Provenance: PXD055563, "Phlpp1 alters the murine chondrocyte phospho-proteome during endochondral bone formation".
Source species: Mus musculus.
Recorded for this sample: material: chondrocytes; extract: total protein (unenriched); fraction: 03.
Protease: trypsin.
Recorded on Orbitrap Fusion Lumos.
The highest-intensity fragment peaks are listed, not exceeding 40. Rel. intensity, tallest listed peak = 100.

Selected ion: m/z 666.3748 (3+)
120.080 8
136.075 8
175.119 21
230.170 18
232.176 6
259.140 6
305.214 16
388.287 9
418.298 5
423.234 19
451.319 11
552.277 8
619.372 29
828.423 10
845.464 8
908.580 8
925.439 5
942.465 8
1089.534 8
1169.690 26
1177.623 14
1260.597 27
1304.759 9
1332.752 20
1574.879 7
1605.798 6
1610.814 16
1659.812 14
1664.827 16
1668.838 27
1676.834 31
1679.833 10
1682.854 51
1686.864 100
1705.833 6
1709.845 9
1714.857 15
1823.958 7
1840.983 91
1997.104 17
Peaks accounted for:
120.080  imm. F
136.075  imm. Y
175.119  y1
259.140  y2-NH3
305.214  tag ion
423.234  y3
552.277  y4
828.423  y6
908.580  b3
925.439  y7-NH3
942.465  y7
1089.534  y8
1169.690  b5
1260.597  y10
1304.759  a6
1332.752  b6
1574.879  b8
1997.104  prec
What it could be:
  [+304.2071]-K[+304.2071]GNFNYIEFTR | secure
Modifications: a TMTpro tag on the N-terminus and a TMTpro tag on K1 | Molecular formula: C80[13C]14H143N19[15N]4O24 | Precursor error: -0.1 ppm | Observed mass: 1996.103 Da | Order taken from the database: G2-N3, F9-T10